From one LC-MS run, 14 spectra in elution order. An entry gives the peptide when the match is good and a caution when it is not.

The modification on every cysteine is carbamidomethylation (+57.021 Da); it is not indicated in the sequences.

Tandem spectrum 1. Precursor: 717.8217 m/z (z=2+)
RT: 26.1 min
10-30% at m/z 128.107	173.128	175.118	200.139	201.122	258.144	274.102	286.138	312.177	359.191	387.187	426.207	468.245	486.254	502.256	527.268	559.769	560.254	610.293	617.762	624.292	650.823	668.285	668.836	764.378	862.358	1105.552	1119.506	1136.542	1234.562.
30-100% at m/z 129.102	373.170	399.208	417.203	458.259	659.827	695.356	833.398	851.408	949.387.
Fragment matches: 695.356: y6+; 399.208: y3+; 851.408: y8-H3PO4+; 949.387: y8+; 458.259: a5+; 373.170: b4+; 173.128: a2+; 201.122: b2+; 175.118: y1+; 387.187: internal TDGL; 560.254: y10++; 764.378: y7-H3PO4+; 274.102: internal TDG; 486.254: b5+; 527.268: y4+; 668.285: y12++; 312.177: y2+; 286.138: internal DGL; 617.762: y11++; 1136.542: y11-H3PO4+; 426.207: y8-H3PO4++; 468.245: b5-H2O+; 668.836: parent-H3PO4++; 862.358: y7+; 258.144: internal GLS
ID: VTDGLSS(ph)PAQSHR
How sure: firm
PTMs: phosphorylation on S7
Formula: C55H92N19O24P

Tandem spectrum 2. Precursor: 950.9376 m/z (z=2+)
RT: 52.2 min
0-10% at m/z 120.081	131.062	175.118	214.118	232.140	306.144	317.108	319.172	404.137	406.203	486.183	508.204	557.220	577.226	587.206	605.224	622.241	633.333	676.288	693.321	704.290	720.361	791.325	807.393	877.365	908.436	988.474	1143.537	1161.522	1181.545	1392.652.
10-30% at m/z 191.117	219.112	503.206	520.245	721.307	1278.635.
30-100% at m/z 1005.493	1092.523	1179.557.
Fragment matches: 1179.557: y12+; 1005.493: y10+; 1092.523: y11+; 1278.635: y13+; 721.307: b7+; 191.117: a2+; 520.245: y5+; 219.112: b2+; 704.290: b7-NH3+; 1392.652: y14+; 406.203: y4+; 622.241: b6+; 605.224: b6-NH3+; 807.393: y8+; 720.361: y7+; 319.172: y3+; 120.081: imm. F; 232.140: y2+; 404.137: internal SSDN; 877.365: b9-H2O+; 693.321: a7+; 908.436: y9+; 988.474: y10-NH3+; 214.118: internal NV; 508.204: b5+; 175.118: y1+; 317.108: internal SDN; 306.144: b3+; 633.333: y6+; 791.325: b8-NH3+
ID: AFSSDNVSSPTSSLNSSGR isolated at M+1
How sure: firm
PTMs: none
Formula: C76H122N24O33

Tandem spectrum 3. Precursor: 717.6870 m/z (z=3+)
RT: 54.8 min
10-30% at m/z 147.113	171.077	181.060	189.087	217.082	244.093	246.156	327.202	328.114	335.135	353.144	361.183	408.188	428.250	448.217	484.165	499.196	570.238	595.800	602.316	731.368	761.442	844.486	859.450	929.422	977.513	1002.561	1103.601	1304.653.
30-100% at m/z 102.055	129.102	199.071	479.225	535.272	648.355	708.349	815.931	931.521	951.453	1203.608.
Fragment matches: 648.355: y6+; 535.272: y5+; 1203.608: y11+; 815.931: y15++; 199.071: b2-H2O+; 102.055: a1+; 129.102: y1-H2O+; 327.202: internal PTK; 328.114: b3-H2O+; 602.316: y11++; 217.082: b2+; 761.442: y7+; 189.087: a2+; 428.250: internal PTKT; 147.113: y1+; 844.486: y8-H2O+; 1304.653: y12+; 977.513: y9+; 929.422: b9-H2O+; 859.450: y16++
ID: ESESSPTKTPEDTILGTTEK isolated at M+1
How sure: firm
PTMs: none
Formula: C89H148N22O39
From protein: Uncharacterized protein (AXG93_2381s1380, A0A176VQ56)

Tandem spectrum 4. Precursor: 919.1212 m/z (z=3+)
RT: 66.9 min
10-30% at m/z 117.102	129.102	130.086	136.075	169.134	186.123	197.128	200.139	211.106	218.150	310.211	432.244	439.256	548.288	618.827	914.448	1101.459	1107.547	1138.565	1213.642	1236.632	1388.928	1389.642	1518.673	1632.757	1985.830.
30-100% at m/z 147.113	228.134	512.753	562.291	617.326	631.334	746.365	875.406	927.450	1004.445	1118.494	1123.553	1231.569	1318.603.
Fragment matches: 1118.494: y10+; 927.450: b8+; 228.134: b2+; 1318.603: y12+; 562.291: b10++; 512.753: b9++; 147.113: y1+; 875.406: y8+; 631.334: y6+; 1004.445: y9+; 1123.553: b10+; 1231.569: y11+; 746.365: y7+; 197.128: internal PV; 218.150: y2+; 1389.642: y13+; 129.102: y1-H2O+; 200.139: a2+; 432.244: y4+; 211.106: b2-NH3+; 1518.673: y14+; 618.827: b11++; 169.134: internal PV-CO; 310.211: internal PVL; 1101.459: y10-NH3+; 439.256: internal PVLE; 130.086: y1-NH3+; 914.448: y17++
ID: VQAEKDQQPVLEASLNEEDAQDVAK isolated at M+1
How sure: firm
PTMs: none
Formula: C115H188N32O46
From protein: RCK N-terminal domain-containing protein (MARPO_0055s0072, A0A2R6WVD4)

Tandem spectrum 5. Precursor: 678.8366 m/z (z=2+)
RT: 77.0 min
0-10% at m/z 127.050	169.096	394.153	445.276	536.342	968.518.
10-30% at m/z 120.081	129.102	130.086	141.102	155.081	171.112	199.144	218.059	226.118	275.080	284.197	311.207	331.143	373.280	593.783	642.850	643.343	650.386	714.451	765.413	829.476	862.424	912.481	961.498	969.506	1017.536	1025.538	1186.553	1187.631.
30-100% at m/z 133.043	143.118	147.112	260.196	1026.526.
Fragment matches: 133.043: imm. C(cam); 143.118: a2+; 1026.526: y9+; 147.112: y1+; 260.196: y2+; 765.413: y6+; 171.112: b2+; 275.080: internal CGG; 969.506: y8+; 129.102: y1-H2O+; 650.386: y5+; 120.081: imm. F; 130.086: y1-NH3+; 218.059: internal CG; 1186.553: y10+; 593.783: y10++; 331.143: b3+; 912.481: y7+; 373.280: y3+; 536.342: y4+
ID: GLCGGFN(deam)NYIIK
How sure: good
PTMs: deamidation on N7
Formula: C61H93N15O18S

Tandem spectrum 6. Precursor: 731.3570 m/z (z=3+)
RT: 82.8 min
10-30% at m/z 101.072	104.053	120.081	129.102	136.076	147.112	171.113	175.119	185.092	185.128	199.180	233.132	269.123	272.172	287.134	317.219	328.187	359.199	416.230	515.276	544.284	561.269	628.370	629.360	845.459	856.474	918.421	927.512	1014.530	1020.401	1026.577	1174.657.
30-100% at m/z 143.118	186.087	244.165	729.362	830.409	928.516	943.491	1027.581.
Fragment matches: 830.409: y8+; 729.362: y7+; 244.165: a3+; 143.118: a2+; 186.087: internal GQ; 943.491: y9+; 171.113: b2+; 1014.530: y10+; 272.172: y2+; 287.134: internal TGQ; 104.053: imm. M; 359.199: y3+; 544.284: y5+; 269.123: internal TGQ-H2O; 101.072: imm. Q; 175.119: y1+; 918.421: b9+; 185.128: internal AI; 561.269: b6+; 185.092: internal SP
ID: AVTTGMVEEMQAITGQQGSPR isolated at M+1
How sure: firm
PTMs: none
Formula: C89H151N27O33S2
From protein: Uncharacterized protein (Mp_5g00410, A0AAF6BDF8)

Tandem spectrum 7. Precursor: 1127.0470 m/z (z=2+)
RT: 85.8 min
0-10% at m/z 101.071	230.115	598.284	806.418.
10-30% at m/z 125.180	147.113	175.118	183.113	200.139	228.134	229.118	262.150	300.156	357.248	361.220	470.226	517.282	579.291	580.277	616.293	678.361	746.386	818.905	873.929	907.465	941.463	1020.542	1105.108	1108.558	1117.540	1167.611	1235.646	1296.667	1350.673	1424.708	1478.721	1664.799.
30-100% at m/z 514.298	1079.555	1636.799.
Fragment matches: 1636.799: y14+; 579.291: y5+; 907.465: y8+; 228.134: internal QV; 1117.540: parent-H2O++; 175.118: y1+; 262.150: y2+; 200.139: internal QV-CO; 1167.611: y10+; 1020.542: y9+; 616.293: b6+; 678.361: y6+; 1296.667: y11+; 818.905: y14++; 1424.708: y12+; 873.929: y15-H2O++; 300.156: b3+; 229.118: b2+; 470.226: b5-H2O+; 361.220: y3+; 230.115: internal TQ; 101.071: imm. Q; 806.418: y7+; 598.284: b6-H2O+
ID: LDASTQPDQEFLTQVSMVSR isolated at M+1
How sure: firm
PTMs: none
Formula: C95H154N26O35S
From protein: Protein kinase domain-containing protein (Mp_7g17560, A0AAF6C0T5)

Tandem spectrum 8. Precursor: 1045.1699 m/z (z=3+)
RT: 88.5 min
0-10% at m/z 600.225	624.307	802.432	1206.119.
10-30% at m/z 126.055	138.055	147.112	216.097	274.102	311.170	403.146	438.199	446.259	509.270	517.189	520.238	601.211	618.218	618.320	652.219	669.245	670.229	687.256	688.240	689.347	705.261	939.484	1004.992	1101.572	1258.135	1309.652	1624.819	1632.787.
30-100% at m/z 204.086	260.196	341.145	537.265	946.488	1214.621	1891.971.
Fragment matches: 1214.621: y23++; 946.488: y18++; 1891.971: y18+; 341.145: internal PEN; 260.196: y2+; 537.265: internal PENPV; 687.256: b7-H2O+; 1258.135: y24++; 688.240: b7-NH3+; 446.259: y4+; 689.347: y7+; 274.102: b3+; 1101.572: y21++; 939.484: y9+; 403.146: b4+; 147.112: y1+; 705.261: b7+; 1624.819: y15+; 311.170: internal NPV; 517.189: b5+; 601.211: b6-NH3+; 1309.652: y12+; 438.199: internal PENP; 216.097: internal NT; 802.432: y8+; 1206.119: y23-NH3++; 600.225: b6-H2O+
ID: SGEENTSPENPVPAVSVEELQHLAGDADIK isolated at M+1
How sure: firm
PTMs: none
Formula: C132H210N36O52

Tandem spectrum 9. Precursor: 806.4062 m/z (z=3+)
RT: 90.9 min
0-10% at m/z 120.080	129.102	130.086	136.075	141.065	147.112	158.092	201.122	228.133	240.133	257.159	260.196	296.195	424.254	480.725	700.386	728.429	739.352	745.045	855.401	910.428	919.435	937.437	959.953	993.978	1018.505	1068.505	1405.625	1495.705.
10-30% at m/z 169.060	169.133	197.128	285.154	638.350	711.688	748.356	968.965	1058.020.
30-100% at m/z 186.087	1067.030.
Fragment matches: no assignments
ID: unidentified

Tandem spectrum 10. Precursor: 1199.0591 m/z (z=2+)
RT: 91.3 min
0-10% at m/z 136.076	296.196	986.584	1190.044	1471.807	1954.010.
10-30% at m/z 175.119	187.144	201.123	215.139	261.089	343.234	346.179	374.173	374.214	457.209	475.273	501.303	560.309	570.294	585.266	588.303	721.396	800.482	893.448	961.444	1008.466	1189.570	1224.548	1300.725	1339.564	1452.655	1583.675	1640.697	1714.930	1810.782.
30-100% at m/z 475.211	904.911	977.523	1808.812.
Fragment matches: 1808.812: y18+; 904.911: y18++; 215.139: b2+; 261.089: internal ME; 893.448: y9+; 1224.548: y12+; 1452.655: y14+; 374.173: internal LME; 1339.564: y13+; 187.144: a2+; 585.266: internal PAGMLD; 346.179: b3+; 457.209: b4-H2O+; 560.309: a5+; 588.303: b5+; 1640.697: y16+; 570.294: b5-H2O+; 721.396: y7+; 961.444: y19++; 1583.675: y15+; 175.119: y1+; 1189.570: parent-H2O++; 1008.466: y10+; 1190.044: parent-NH3++
ID: TLMELPAGMLDSEDGDFVGTAAR isolated at M+1
How sure: firm
PTMs: none
Formula: C101H162N26O37S2

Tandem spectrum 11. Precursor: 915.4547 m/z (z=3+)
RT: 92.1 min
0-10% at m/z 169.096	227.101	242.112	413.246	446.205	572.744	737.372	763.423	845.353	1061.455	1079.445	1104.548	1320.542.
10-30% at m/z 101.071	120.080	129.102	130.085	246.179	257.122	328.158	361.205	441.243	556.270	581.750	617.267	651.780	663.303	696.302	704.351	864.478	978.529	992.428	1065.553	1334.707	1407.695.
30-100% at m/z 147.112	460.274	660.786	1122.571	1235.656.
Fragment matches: 147.112: y1+; 101.071: imm. Q; 1407.695: y12+; 704.351: y12++; 130.085: y1-NH3+; 129.102: y1-H2O+; 446.205: b4+; 737.372: y6+
ID: NM(ox)ALVYLASLDEPETTELAVQEYK isolated at M+1
How sure: tentative

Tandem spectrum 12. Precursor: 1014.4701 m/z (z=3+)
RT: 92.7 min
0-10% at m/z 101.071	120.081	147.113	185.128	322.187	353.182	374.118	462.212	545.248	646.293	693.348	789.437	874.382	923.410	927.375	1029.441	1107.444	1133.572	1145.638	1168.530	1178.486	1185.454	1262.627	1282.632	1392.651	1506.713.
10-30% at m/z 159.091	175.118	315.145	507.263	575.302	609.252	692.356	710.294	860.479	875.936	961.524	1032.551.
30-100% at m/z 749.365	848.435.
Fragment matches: 749.365: y7+; 848.435: y8+; 961.524: y9+; 1032.551: y10+; 710.294: b6+; 159.091: imm. W; 175.118: y1+; 507.263: y4+; 315.145: b3+; 609.252: b5+; 322.187: y2+; 120.081: imm. F; 462.212: b4+; 1145.638: y11+; 374.118: internal DEE; 1107.444: b10+; 1178.486: b11+; 646.293: b6-CH4SO+; 101.071: a2+; 185.128: internal LA; 545.248: b5-CH4SO+
ID: GAWFM(ox)TPDGQADLDDEELAIVGGQGQFR isolated at M+2
How sure: firm
PTMs: oxidation on M5
Formula: C132H195N35O46S
From protein: Dirigent protein (AXG93_777s1060, A0A176VNV7)

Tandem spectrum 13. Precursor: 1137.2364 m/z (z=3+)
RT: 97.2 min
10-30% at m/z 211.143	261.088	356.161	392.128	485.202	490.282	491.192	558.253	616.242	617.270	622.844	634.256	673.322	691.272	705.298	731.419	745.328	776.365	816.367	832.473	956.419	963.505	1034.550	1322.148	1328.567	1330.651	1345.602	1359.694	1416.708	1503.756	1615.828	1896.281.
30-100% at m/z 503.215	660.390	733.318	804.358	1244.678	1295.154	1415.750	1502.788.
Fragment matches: 1244.678: y12+; 804.358: b7+; 1502.788: y15+; 733.318: b6+; 660.390: y6+; 1415.750: y14+; 503.215: b4+; 261.088: internal ME; 832.473: y8+; 1034.550: y10+; 963.505: y9+; 634.256: b5+; 490.282: y4+; 622.844: y12++; 485.202: b4-H2O+; 392.128: internal MEM; 356.161: b3-H2O+; 616.242: b5-H2O+; 211.143: internal PL; 776.365: a7+; 731.419: y7+
ID: EIMEMVAPAGPM(ox)YQAGTLSGNPLAMTAGIETLK isolated at M+1
How sure: good
PTMs: oxidation on M12
Formula: C147H242N36O48S4
From protein: glutamate-1-semialdehyde 2,1-aminomutase (MARPO_0094s0038, A0A2R6WG96)

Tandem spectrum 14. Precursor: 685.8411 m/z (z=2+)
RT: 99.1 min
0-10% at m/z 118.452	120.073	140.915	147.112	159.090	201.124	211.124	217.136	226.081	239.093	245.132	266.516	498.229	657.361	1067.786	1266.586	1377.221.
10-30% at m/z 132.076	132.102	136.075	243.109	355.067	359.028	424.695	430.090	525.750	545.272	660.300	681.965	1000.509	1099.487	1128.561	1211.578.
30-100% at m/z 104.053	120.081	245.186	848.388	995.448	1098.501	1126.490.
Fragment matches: 1126.490: b9+; 120.081: imm. F; 995.448: b8+; 848.388: b7+; 1098.501: a9+; 104.053: imm. M; 245.186: y2+; 132.102: y1+; 1000.509: y8+; 243.109: b2+; 660.300: y5+; 1128.561: y9+; 217.136: internal MI-CO; 226.081: b2-NH3+; 245.132: internal MI
ID: NQQNLIDFMII with a sodium ion in place of a proton (+21.982 Da) (unlocalised)
How sure: good
From protein: Light-independent protochlorophyllide reductase iron-sulfur ATP-binding protein (chlL, A0A2Z6DTA4)

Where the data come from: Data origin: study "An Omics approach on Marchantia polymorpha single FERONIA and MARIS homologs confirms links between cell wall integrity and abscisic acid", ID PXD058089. Species of origin: Marchantia polymorpha. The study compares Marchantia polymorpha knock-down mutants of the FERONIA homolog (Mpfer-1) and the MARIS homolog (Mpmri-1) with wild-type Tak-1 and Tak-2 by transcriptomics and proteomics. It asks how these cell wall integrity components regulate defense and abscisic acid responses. Recorded for this sample: run type: fraction series; material: thallus with rhizoids; pooled conditions: Tak-1, Tak-2, Mpfer-1, Mpmri-1; extract: strong cation exchange fractionation; fraction: SCX fraction 5. Proteolytic enzyme: trypsin. The instrument in this experiment was Q Exactive Plus; ions were fragmented by HCD.